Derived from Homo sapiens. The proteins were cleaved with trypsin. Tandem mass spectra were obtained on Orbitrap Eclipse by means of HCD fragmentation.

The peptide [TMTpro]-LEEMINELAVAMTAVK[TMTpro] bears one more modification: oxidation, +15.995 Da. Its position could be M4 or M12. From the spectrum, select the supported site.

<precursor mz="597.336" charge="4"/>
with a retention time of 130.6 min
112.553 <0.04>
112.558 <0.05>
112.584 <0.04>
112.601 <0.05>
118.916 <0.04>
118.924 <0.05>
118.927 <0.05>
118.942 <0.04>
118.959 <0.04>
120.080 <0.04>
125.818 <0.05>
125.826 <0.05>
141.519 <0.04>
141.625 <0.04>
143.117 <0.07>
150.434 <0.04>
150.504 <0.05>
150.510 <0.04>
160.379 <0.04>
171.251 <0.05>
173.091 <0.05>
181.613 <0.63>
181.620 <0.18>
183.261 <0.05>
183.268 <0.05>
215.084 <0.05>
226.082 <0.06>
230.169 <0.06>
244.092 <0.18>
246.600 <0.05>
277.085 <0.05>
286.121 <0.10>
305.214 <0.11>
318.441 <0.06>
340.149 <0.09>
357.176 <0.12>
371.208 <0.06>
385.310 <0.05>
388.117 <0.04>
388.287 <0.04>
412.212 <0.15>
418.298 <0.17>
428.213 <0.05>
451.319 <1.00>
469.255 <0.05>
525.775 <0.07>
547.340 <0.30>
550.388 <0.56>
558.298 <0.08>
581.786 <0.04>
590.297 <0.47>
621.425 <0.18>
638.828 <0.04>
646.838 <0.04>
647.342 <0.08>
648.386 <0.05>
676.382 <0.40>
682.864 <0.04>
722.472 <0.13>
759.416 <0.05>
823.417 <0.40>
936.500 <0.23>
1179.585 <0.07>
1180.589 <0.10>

Fits M4, not M12: b4 at 823.417, b5 at 936.500 and b7 at 1179.585. Modified at M4: [TMTpro]-LEEM[Oxidation]INELAVAMTAVK[TMTpro].

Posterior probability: 99%
Matched peaks: y1 +K[TMTpro] = 451.319, y2 +V = 550.388, y3 +A = 621.425, y4 +T = 722.472, b1 +[TMTpro]-L = 418.298, b2 +E = 547.340, b3 +E = 676.382, b4 +M[Oxidation] = 823.417, b5 +I = 936.500, b7 +NE = 1179.585, b4-CH4SO = 759.416, a3 = 648.386, internal-TA = 173.091, internal-NE-H2O = 226.082, internal-NE = 244.092, internal-EM[Oxidation] = 277.085, internal-INE = 357.176, internal-NELA = 428.213, whole tag = 305.214, b7 isotope = 1180.589